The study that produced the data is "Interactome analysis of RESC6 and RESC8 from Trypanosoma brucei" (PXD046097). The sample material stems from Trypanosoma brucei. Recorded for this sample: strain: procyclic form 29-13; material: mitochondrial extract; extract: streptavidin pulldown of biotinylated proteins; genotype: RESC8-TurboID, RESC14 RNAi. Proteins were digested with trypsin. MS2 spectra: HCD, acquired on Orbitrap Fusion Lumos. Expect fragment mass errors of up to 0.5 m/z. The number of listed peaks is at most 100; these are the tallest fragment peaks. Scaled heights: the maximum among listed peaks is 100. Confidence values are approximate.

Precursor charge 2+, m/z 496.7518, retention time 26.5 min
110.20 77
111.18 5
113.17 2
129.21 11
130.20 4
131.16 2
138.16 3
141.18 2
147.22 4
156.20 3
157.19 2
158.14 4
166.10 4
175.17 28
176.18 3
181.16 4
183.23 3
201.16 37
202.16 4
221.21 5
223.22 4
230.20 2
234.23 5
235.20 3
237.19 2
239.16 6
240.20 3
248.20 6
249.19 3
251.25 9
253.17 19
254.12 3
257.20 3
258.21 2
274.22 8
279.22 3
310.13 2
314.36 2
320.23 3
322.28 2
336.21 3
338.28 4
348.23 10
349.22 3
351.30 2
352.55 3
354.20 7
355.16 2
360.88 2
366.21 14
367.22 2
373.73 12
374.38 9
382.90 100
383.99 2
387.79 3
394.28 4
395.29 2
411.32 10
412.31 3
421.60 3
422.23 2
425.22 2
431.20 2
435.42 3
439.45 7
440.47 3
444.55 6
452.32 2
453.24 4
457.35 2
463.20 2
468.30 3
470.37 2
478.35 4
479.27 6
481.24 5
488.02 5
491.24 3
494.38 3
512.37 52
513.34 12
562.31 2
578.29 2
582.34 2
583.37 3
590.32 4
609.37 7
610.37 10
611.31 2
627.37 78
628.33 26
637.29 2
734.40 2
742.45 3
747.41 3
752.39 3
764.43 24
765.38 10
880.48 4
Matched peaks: 110.20 -> H immonium | 158.14 -> y1-NH3 | 175.17 -> y1 | 201.16 -> a2 | 274.22 -> y2 | 338.28 -> a3 | 348.23 -> b3-H2O | 366.21 -> b3 | 367.22 -> b3 iso1 | 373.73 -> y6-H2O^2 | 382.90 -> y6^2 | 394.28 -> y3-NH3 | 411.32 -> y3 | 412.31 -> y3 iso1 | 463.20 -> b4-H2O | 481.24 -> b4 | 494.38 -> y4-H2O | 512.37 -> y4 | 513.34 -> y4 iso1 | 582.34 -> b5 | 609.37 -> y5-H2O | 610.37 -> y5-NH3 | 611.31 -> y5-NH3 iso1 | 627.37 -> y5 | 628.33 -> y5 iso1 | 747.41 -> y6-NH3 | 764.43 -> y6 | 765.38 -> y6 iso1
Top candidate: DLHDTHVR, probability 99%
Modified residues: none
Monoisotopic mass: 991.4835 Da
Share of listed intensity explained: 67%
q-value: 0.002
Protein: Acetyl-CoA carboxylase, putative (Tb08.10K10.720, Q57YR7)
Residues: 2025-2032
Organism: Trypanosoma brucei
Measured neutral mass: 991.489 Da